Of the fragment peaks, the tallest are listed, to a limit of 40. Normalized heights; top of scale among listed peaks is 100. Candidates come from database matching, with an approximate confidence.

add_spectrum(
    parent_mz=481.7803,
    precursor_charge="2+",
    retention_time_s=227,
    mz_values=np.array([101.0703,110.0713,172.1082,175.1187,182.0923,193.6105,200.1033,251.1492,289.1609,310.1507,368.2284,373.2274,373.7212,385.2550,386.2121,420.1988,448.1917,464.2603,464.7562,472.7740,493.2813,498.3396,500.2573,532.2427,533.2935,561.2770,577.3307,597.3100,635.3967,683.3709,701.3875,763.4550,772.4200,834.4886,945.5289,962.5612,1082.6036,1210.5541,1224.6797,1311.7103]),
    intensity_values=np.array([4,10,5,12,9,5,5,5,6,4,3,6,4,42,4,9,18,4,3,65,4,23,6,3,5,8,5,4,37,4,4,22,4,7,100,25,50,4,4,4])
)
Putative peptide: QAQHLPLR - 0.99
Molecular formula: C42H71N15O11
Calculated monoisotopic mass: 961.5457 Da
Bond coverage: 6 of 7
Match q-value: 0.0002
Observed mass: 961.546 Da
Identified fragments: 175.1187: y1 | 385.2550: y3 | 498.3396: y4 | 635.3967: y5 | 763.4550: y6 | 834.4886: y7 | 200.1033: b2 | 368.2284: y3-17 | 373.7212: y6-17^2 | 182.0923: b2-18 | 310.1507: b3-18 | 448.1917: b4-17 | 561.2770: b5-17 | 386.2121: b7-17^2 | 101.0703: a1 | 172.1082: a2 | 472.7740: precursor-18^2 | 251.1492: internal HL | 110.0713: immonium H

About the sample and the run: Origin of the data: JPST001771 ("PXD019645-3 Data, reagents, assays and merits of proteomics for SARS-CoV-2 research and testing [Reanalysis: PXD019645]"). Cell lysates digested, peptides fractionated into many fractions (possibly stable isotope labelled), analysed by LC-MS/MS on an Orbitrap Fusion Lumos; reanalysed with MaxQuant. Experimental condition: material: cells. enzyme=trypsin. Spectrometer: Orbitrap Fusion Lumos.